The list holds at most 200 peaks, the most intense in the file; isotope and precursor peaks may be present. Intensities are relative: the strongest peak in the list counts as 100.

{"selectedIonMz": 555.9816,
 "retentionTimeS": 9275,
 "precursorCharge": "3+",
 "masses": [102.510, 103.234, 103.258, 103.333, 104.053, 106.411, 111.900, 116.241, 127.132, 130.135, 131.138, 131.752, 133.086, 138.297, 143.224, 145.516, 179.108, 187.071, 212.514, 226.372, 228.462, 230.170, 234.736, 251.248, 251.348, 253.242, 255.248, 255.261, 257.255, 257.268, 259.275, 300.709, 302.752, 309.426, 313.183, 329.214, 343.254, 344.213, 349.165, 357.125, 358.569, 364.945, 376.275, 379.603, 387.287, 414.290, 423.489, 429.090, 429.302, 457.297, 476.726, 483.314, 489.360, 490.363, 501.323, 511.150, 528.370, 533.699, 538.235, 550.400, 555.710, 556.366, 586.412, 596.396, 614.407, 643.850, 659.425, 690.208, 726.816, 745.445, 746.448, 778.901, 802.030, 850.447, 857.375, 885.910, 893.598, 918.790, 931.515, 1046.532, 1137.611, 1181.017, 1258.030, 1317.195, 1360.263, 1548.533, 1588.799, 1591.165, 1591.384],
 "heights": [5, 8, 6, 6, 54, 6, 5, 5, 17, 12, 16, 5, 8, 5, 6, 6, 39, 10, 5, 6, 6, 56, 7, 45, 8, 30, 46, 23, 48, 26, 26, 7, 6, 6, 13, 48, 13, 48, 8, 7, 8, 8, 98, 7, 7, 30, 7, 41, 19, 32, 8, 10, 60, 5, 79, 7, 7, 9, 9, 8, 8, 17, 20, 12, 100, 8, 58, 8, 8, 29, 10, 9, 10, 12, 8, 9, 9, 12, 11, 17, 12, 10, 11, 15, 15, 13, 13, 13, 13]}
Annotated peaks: [(104.053, "immonium M"), (127.132, "tag reporter"), (130.135, "tag reporter"), (131.138, "tag reporter"), (230.170, "intact tag"), (343.254, "b1"), (376.275, "y1"), (414.290, "b2"), (483.314, "b3-H2O"), (489.360, "y2"), (490.363, "y2 iso1"), (501.323, "b3"), (586.412, "a4"), (596.396, "b4-H2O"), (614.407, "b4"), (745.445, "b5"), (746.448, "b5 iso1"), (850.447, "y5"), (931.515, "b7"), (1046.532, "b8")]
Possible identities: {"(tmt)-LASLMADDMLK(tmt)": "high"}
PTMs: a TMT 6/10/11-plex tag on the N-terminus and a TMT 6/10/11-plex tag on K11
Calculated monoisotopic mass: 1664.9247 Da
Share of listed intensity explained: 40%
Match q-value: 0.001
From protein: 2-amino-3-ketobutyrate coenzyme A ligase, mitochondrial (A0A3Q2C8Y7)
Order not shown by the fragments: none

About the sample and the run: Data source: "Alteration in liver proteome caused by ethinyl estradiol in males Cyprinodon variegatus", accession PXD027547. The specimen is from Cyprinodon variegatus. Recorded for this sample: run type: fraction series; material: liver; sex: male; TMT mix: 5 ethinyl estradiol 100 ng/L pools and 5 solvent control (DMSO) pools; time: 7 days exposure. The peptides result from digestion with trypsin. Data were collected on LTQ Orbitrap Elite.